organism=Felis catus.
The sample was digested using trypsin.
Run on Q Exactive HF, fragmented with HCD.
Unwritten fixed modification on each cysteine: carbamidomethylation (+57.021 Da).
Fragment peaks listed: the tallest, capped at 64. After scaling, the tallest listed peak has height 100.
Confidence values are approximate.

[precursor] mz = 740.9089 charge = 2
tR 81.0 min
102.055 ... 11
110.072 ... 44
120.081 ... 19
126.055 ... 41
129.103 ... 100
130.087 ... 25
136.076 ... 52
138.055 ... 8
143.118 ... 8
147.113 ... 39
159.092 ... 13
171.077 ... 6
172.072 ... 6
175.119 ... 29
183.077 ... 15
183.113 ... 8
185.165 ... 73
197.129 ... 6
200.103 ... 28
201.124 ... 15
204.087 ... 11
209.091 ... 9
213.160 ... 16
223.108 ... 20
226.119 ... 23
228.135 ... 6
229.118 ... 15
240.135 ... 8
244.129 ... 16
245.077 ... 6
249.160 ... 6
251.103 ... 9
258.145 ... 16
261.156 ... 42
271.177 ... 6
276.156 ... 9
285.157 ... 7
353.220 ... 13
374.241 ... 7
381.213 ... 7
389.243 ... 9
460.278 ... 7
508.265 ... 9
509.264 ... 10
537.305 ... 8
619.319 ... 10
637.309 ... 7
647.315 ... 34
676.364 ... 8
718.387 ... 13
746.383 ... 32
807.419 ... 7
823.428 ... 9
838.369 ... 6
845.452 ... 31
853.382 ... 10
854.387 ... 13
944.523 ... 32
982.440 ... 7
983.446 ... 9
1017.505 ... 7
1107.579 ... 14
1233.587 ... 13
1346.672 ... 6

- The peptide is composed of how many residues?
  Its length is 13 residues.

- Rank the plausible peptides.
  [Gln->pyro-Glu]-QIGVEHVVVYINK
Match confidence: 99%
Alternatives: none found

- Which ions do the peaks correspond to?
  147.113 = y1; 261.156 = y2; 374.241 = y3; 537.305 = y4; 381.213 = b4; 647.315 = b6; 746.383 = b7; 845.452 = b8; 944.523 = b9; 1107.579 = b10; 129.103 = y1-H2O; 130.087 = y1-NH3; 244.129 = y2-NH3; 197.129 = a2; 353.220 = a4; 619.319 = a6; 718.387 = a7; 102.055 = imm E; 110.072 = imm H; 136.076 = imm Y
Probable co-eluting peptide: LDETGNLMISEGHFASETIR (3+, m/z 740.70): 175.119 = y1; 229.118 = b2; 676.364 = y6; 823.428 = y7; 1233.587 = y11; 1346.672 = y12